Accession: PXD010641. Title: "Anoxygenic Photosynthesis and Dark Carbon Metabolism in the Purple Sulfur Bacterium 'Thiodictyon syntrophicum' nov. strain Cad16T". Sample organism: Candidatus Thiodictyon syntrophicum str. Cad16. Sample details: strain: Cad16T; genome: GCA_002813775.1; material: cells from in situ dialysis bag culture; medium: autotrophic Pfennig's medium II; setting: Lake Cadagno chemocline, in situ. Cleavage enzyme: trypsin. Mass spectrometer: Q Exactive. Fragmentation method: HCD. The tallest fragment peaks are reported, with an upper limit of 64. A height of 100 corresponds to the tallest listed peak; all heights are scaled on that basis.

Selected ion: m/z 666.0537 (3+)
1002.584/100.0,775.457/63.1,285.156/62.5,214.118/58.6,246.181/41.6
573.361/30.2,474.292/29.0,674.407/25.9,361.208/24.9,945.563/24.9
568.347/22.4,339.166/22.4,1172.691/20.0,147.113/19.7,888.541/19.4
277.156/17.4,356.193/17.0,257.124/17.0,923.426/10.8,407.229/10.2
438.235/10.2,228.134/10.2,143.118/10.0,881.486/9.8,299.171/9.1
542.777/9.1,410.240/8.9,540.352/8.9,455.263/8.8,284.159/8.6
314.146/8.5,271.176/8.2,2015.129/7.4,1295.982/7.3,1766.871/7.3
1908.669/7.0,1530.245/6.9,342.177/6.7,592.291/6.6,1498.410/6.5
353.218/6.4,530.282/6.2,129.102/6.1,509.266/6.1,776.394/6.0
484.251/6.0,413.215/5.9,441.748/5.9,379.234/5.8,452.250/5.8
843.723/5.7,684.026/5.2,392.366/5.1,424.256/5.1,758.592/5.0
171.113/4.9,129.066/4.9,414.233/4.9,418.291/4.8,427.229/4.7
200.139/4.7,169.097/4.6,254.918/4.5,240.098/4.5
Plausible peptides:
1. VNALGIGAQGLGGLTTVLDVK (99%)
Theoretical neutral mass: 1995.1364 Da; Mass error: +1.4 ppm; Bonds covered: 16 of 20; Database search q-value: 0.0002; Protein match: Fumarate hydratase class I (THSYN_24360, A0A2K8UDV4); Position in protein: 237-257; Measured neutral mass: 1995.139 Da
Explained peaks: 1002.584 = y10, 775.457 = y7, 285.156 = b3, 214.118 = b2, 246.181 = y2, 573.361 = y5, 474.292 = y4, 674.407 = y6, 361.208 = y3, 945.563 = y9, 568.347 = b6, 1172.691 = y12, 147.113 = y1, 888.541 = y8, 356.193 = NALG internal, 257.124 = GAQ internal, 438.235 = b5-17, 228.134 = GIG internal, 143.118 = LG-28 internal, 881.486 = b10, 299.171 = NAL internal, 540.352 = a6, 455.263 = b5, 314.146 = GAQG internal, 129.102 = y1-18, 171.113 = LG internal, 129.066 = GA internal